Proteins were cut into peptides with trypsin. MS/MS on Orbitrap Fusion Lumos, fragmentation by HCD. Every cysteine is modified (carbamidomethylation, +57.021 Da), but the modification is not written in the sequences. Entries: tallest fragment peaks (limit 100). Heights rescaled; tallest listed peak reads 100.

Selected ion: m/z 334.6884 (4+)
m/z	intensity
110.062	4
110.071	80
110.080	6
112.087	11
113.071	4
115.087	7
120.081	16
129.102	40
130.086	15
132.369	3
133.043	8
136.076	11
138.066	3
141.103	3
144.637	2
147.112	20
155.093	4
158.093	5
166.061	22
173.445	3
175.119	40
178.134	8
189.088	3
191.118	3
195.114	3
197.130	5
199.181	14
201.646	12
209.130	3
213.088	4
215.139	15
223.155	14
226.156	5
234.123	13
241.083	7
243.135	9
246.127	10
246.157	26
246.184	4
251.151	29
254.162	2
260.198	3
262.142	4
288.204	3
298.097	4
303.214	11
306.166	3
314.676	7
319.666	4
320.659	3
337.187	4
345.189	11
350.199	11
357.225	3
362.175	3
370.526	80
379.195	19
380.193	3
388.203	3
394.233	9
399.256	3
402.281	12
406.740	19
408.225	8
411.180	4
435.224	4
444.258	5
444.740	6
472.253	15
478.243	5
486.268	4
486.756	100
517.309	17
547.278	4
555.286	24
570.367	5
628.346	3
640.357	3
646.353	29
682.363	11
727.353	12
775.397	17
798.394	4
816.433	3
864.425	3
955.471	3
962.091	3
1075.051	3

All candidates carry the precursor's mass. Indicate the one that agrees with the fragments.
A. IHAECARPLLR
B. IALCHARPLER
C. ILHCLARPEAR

C, i.e. ILHCLARPEAR. Ion matches (b and y): 4 for A, 3 for B and 11 for C.

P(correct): 0.99
Peak annotations:
110.071,imm. H
112.087,imm. R-NH3
133.043,imm. C(cam)
158.093,y1-NH3
175.119,y1
199.181,a2
223.155,int LH-CO
246.157,y2
251.151,int LH
254.162,int RP
298.097,int HC
306.166,y5-NH3(2+)
314.676,y5(2+)
350.199,y6(2+)
370.526,y9(3+)
406.740,y7(2+)
408.225,y10(3+)
411.180,int LHC
472.253,y4
478.243,y8-NH3(2+)
486.756,y8(2+)
555.286,y9(2+)
628.346,y5
682.363,y6-NH3
955.471,y8-NH3